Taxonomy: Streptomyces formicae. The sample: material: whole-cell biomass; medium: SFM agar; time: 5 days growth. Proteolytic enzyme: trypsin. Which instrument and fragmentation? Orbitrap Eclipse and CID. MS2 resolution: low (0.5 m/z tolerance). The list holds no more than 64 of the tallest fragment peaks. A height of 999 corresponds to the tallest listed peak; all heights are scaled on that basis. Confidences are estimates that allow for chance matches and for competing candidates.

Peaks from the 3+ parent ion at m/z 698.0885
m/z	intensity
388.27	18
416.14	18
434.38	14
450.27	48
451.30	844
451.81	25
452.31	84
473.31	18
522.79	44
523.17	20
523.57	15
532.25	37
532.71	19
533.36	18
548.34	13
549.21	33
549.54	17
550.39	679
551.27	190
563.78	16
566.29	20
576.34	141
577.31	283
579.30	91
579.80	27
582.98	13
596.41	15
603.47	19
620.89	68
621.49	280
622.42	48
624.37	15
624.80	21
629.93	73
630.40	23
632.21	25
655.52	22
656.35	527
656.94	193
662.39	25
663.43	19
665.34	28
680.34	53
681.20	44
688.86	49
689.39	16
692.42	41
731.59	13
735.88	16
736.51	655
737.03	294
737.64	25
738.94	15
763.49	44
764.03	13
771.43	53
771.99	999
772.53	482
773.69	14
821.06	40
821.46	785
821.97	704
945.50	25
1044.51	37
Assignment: [+304.2071]-DSDPLIVLTAAAAVK[+304.2071] (confidence 0.99)
Modified residues: a TMTpro tag on the N-terminus and a TMTpro tag on K15
Chemical formula: C82[13C]14H164N18[15N]4O28
Cleavages seen: 8 of 14
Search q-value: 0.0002
Stretches of unproven order: D1-I6
Annotated peaks: {"y1": 451.30, "b7++": 522.79, "y2": 550.39, "y2 M+1": 551.27, "b8++": 579.30, "b9-H2O++": 620.89, "y3": 621.49, "b9++": 629.93, "b10-H2O++": 656.35, "b10++": 665.34, "y5": 763.49, "b13++": 771.99, "b14++": 821.46, "b6": 945.50, "b7": 1044.51}